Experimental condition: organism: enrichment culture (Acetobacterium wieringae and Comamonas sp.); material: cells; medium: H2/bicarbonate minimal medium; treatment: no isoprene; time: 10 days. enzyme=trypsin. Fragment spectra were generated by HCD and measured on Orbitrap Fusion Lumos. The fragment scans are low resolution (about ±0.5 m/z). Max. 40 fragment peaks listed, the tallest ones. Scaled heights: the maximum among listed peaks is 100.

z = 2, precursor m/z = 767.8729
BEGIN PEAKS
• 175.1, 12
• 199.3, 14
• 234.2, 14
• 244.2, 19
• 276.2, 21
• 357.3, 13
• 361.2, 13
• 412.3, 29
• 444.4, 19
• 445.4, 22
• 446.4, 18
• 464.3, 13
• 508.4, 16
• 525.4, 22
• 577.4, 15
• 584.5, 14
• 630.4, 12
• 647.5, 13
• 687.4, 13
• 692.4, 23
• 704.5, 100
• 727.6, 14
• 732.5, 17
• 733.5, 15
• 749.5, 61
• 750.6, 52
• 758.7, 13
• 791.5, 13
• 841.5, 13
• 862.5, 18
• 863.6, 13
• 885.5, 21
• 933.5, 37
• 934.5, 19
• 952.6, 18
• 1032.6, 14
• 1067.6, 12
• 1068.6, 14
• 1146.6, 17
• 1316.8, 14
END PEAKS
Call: AM[+15.9949]GLNVAAVDIDDSK
Conf.: very high
Modified residues: oxidation on M2
Formula: C63H107N17O25S
Monoisotopic mass: 1533.7345 Da
Precursor mass error: -2.1 ppm
Matched intensity: 35%
Backbone bonds with an ion: 12 of 14
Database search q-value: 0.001
Fragment annotation:
y2 234.2
y4 464.3
y5 577.4
y6 692.4
y7 791.5
y8 862.5
y9 933.5
y10 1032.6
y11 1146.6
y12^2 630.4
y13 1316.8
y14^2 732.5
b3 276.2
b6-18 584.5
a4 361.2
y8 isotope 863.6
y9 isotope 934.5